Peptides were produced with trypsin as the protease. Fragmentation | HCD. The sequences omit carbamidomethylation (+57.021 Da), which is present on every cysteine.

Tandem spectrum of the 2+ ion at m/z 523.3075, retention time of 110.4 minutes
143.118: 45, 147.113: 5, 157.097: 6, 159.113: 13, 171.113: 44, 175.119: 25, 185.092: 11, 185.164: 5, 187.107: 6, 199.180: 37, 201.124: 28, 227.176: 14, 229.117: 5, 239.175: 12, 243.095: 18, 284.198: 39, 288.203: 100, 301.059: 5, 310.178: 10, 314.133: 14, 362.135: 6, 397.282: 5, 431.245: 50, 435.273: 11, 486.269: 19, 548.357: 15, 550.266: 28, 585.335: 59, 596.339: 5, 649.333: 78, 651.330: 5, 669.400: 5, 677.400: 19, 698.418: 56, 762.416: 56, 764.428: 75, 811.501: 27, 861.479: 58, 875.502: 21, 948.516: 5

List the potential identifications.
GLLLVM[Oxidation]DIR
Confidence in the match: confident, 99%
Competing matches: none close

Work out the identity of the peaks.
a2 143.12, b2 171.11, y1 175.12, internal LL-CO 199.18, internal DI-CO 201.12, internal LL 227.18, internal DI 229.12, b3 284.20, y2 288.20, internal VM[Oxidation]D 362.14, b4 397.28, y4-CH4SO 486.27, y4 550.27, y5-CH4SO 585.34, y5 649.33, y6-CH4SO 698.42, y6 762.42, y7-CH4SO 811.50, y7 875.50
Likely co-fragmented peptide: VSPSELLFR (2+), giving b2 187.11, y3 435.27, y4 548.36, y5 677.40, y6 764.43, y7 861.48, y8 948.52